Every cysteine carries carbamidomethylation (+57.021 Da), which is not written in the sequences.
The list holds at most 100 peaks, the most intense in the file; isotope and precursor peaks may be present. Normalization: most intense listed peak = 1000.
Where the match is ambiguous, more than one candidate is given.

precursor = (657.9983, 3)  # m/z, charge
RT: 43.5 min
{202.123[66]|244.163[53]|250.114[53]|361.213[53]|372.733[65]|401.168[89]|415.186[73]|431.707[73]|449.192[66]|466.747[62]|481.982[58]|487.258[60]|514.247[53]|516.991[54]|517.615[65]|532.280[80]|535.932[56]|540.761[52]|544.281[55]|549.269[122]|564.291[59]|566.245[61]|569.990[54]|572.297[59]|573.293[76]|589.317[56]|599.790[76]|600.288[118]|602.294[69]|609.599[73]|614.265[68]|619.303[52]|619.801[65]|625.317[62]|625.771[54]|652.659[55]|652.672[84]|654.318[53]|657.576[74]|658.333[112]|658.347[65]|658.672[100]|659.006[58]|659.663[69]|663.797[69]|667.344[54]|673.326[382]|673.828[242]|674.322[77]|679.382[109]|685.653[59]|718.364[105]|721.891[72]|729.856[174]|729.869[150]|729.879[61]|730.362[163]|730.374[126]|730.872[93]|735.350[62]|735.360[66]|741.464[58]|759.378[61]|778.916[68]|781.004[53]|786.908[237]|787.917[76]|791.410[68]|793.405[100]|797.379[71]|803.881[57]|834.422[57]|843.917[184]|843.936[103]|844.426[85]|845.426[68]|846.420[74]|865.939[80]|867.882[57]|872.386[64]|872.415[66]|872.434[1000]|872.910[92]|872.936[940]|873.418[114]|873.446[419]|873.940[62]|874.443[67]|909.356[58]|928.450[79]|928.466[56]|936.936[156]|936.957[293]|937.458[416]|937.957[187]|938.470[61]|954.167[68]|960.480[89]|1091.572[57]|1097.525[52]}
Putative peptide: VEGDIIFTHNQWGNSVR
Match confidence: high, 99%
Formula: C87H130N26O27 | Calculated mass: 1970.9599 Da | Mass error: +6.7 ppm | Matched intensity: 48% | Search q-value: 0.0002 | Measured neutral mass: 1970.973 Da | Order taken from the database: G13-R17
Peak identities:
b4 401.168
internal EGDI 415.186
b5 514.247
y5 532.280
y9-NH3 2+ 540.761
y9 2+ 549.269
internal HNQW 566.245
y10 2+ 599.790
b11-NH3 2+ 619.303
b11-NH3 2+ 13C 619.801
y11 2+ 673.326
y11 2+ 13C 673.828
y6 718.364
y12 2+ 729.869
y12 2+ 13C 730.374
y12 2+ 13C2 730.872
b14-H2O 2+ 797.379
y14 2+ 843.917
y14 2+ 13C 844.426
y7 846.420
y15 2+ 872.434
y15 2+ 13C 872.936
y16-NH3 2+ 928.450
y16 2+ 936.957
y16 2+ 13C 937.458
y16 2+ 13C2 937.957
y8 960.480
y9 1097.525

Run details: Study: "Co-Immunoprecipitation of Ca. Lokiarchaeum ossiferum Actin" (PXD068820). Sampled organism(s): Candidatus Lokiarchaeum ossiferum. Sample conditions: material: formaldehyde-crosslinked cell lysate; treatment: anti-Lokiactin antibody pull-down; extract: immunoprecipitation, on-bead digest. The peptides come from proteins digested with trypsin. Spectra from timsTOF HT.